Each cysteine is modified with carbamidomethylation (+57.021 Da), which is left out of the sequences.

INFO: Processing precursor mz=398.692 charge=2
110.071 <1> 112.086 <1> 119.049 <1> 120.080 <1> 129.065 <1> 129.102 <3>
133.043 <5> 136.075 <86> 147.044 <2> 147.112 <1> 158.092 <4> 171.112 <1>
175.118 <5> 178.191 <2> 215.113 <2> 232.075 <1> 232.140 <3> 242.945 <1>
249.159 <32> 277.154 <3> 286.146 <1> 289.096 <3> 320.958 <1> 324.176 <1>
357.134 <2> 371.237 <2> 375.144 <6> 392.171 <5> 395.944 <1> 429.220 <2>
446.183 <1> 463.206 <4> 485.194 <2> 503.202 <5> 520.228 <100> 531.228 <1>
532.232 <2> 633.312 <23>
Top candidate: YLGACGR
Conf.: 0.99
Modified residues: only the fixed ones
Formula: C33H53N11O10S
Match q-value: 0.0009
Order not fixed by the main ion series: none
Labelled peaks: 520.228 y(5) | 136.075 immonium Y | 249.159 a(2) | 633.312 y(6) | 375.144 y(3)-NH3 | 133.043 immonium C(cam) | 175.118 y(1) | 392.171 y(3) | 503.202 y(5)-NH3 | 463.206 y(4) | 158.092 y(1)-NH3 | 289.096 int. GAC | 277.154 b(2) | 232.140 y(2) | 215.113 y(2)-NH3 | 171.112 int. LG | 112.086 immonium R-NH3 | 232.075 int. AC | 129.065 int. GA | 446.183 y(4)-NH3

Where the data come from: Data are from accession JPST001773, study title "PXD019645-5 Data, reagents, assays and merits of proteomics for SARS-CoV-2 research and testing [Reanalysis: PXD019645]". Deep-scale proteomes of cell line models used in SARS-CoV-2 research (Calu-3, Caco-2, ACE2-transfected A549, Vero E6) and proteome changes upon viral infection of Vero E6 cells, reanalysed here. Protease used: trypsin. Acquisition was done on Orbitrap Fusion Lumos.